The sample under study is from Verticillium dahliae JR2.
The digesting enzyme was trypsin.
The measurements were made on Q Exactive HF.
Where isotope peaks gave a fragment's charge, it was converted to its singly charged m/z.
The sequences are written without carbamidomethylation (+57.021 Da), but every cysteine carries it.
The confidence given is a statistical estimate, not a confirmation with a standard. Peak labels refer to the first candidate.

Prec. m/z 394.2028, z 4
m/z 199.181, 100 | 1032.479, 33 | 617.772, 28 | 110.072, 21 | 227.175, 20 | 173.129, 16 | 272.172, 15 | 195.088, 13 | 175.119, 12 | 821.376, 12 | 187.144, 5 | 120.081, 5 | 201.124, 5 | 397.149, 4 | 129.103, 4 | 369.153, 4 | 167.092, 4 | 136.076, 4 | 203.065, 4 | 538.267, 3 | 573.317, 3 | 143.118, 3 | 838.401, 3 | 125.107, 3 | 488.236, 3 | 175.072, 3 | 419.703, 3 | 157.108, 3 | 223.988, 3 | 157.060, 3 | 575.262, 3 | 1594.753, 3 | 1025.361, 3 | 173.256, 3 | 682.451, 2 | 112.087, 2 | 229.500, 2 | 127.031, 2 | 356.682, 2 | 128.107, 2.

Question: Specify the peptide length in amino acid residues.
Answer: It has 13 residues.

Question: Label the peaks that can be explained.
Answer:
| m/z | ion |
|---|---|
| 199.181 | a2 |
| 1032.479 | y8 |
| 617.772 | y10(2+) |
| 110.072 | immonium H |
| 227.175 | b2 |
| 173.129 | internal LS-CO |
| 272.172 | y2 |
| 195.088 | internal GH |
| 175.119 | y1 |
| 821.376 | y6-NH3 |
| 201.124 | internal LS |
| 397.149 | internal SDGH |
| 167.092 | internal GH-CO |
| 136.076 | immonium Y |
| 203.065 | internal SD |
| 838.401 | y6 |
| 488.236 | y7(2+) |
| 175.072 | internal SD-CO |
| 419.703 | y6(2+) |
| 157.108 | y1-H2O |
| 112.087 | immonium R-NH3 |

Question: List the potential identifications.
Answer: LLLSDGHSCYRPR
Chance of being right: 99%

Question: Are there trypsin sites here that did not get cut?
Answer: No missed sites.